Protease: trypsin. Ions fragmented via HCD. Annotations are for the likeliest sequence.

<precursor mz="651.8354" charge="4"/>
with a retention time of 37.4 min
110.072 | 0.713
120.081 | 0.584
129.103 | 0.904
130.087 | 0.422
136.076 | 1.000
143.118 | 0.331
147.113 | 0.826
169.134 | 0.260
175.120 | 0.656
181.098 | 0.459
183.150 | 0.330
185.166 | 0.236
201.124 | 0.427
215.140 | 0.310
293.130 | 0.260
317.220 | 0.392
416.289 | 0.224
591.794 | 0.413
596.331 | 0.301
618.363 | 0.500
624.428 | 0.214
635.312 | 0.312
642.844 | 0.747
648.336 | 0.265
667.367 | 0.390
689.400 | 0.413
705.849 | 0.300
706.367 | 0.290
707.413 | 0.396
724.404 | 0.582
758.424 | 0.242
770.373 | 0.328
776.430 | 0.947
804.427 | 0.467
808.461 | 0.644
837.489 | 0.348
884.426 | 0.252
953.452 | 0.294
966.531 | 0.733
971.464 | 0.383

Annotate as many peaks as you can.
175.12 -> y1 +R, 596.33 -> y6, 667.37 -> y7 +A, 804.43 -> y8 +H, 591.79 -> y11(2+) +SYQ, 648.34 -> y12(2+) +I, 705.85 -> y13(2+) +D, 770.37 -> y14(2+) +E, 884.43 -> y16(2+) +EV, 724.40 -> b6, 837.49 -> b7 +L, 966.53 -> b8 +E, 215.14 -> a2, 110.07 -> imm. H, 136.08 -> imm. Y

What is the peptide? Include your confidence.
ELRPVELEVEDISYQHAGHAGVR - almost certain, 99%